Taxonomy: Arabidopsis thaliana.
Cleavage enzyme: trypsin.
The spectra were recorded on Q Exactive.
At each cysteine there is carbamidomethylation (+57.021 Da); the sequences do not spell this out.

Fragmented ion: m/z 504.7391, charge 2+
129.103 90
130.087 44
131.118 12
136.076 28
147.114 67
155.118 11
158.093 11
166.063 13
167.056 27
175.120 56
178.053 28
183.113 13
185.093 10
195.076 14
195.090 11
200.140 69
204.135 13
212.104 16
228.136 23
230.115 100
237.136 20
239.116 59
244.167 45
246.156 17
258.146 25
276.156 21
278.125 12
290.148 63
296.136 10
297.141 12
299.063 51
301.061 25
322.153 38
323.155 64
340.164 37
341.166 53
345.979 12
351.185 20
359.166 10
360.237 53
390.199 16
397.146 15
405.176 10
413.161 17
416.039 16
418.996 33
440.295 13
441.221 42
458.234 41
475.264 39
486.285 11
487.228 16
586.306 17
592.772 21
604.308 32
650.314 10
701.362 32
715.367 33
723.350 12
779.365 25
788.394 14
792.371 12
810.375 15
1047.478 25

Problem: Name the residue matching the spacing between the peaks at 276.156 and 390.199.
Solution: Delta = 114.043; match: asparagine (N) (residue mass 114.043).

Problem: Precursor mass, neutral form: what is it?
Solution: Computed: 1007.464 Da. Method: (m/z − 1.00728) × 2.

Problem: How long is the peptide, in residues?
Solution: It contains 8 residues.

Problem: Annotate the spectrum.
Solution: [(147.114, "y1"), (276.156, "y2"), (390.199, "y3"), (650.314, "y5"), (779.365, "y6"), (230.115, "b2"), (129.103, "y1-H2O"), (130.087, "y1-NH3"), (258.146, "y2-H2O"), (715.367, "y6-CH4SO"), (212.104, "b2-H2O")]

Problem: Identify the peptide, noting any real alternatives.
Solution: TQEM[+15.9949]INEK
Match probability: 99%

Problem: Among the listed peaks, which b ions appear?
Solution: b2.

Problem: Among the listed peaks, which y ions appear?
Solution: y1, y2, y3, y5 and y6.

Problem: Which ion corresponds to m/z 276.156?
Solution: Peak m/z 276.156 -> y2: the last 2 residues (EK), charge 1+.

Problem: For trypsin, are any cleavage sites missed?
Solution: Zero.